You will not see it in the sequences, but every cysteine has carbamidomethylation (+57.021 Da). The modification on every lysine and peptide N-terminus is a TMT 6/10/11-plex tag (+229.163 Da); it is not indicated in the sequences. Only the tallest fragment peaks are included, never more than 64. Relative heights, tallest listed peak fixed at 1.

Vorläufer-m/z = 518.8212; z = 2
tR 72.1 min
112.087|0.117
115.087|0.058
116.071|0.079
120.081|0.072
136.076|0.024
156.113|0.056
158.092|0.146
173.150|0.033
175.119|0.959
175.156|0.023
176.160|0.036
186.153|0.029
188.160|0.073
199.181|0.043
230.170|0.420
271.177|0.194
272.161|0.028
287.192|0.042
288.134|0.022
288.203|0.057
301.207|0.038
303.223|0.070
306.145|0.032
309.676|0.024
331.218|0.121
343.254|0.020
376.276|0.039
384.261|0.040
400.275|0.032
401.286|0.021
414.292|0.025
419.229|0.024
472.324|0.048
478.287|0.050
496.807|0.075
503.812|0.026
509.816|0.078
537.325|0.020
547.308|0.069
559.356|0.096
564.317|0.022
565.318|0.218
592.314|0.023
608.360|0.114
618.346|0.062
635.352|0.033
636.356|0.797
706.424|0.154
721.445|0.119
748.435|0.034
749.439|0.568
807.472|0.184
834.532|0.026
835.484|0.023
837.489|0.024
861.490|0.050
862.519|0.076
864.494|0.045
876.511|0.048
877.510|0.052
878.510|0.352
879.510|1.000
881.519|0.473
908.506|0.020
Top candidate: TFSALIR
Posterior probability: 0.99
PTMs: only the fixed ones
Formula: C45[13C]4H82N11[15N]O12
Calculated monoisotopic mass: 1035.6280 Da
Mass error: -0.1 ppm
Measured neutral mass: 1035.628 Da
Fragment assignments: 112.09 [imm. R-NH3], 120.08 [imm. F], 158.09 [y1-NH3], 175.12 [y1], 230.17 [cleaved tag], 271.18 [y2-NH3], 272.16 [internal SAL], 288.13 [internal FSA-H2O], 288.20 [y2], 303.22 [a1], 306.15 [internal FSA], 331.22 [b1], 384.26 [y3-NH3], 401.29 [y3], 419.23 [internal FSAL], 472.32 [y4], 478.29 [b2], 509.82 [parent-H2O 2+], 537.33 [a3], 547.31 [b3-H2O], 559.36 [y5], 565.32 [b3], 608.36 [a4], 618.35 [b4-H2O], 636.36 [b4], 706.42 [y6], 721.45 [a5], 749.44 [b5], 834.53 [a6], 862.52 [b6]

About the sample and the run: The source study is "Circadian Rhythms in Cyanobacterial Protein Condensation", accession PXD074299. The specimen is from Synechococcus elongatus PCC 7942 = FACHB-805. Recorded for this sample: strain: PCC 7942; time: dusk; extract: soluble supernatant fraction. Protease used: trypsin. MS2 spectra: HCD, acquired on Orbitrap Fusion Lumos.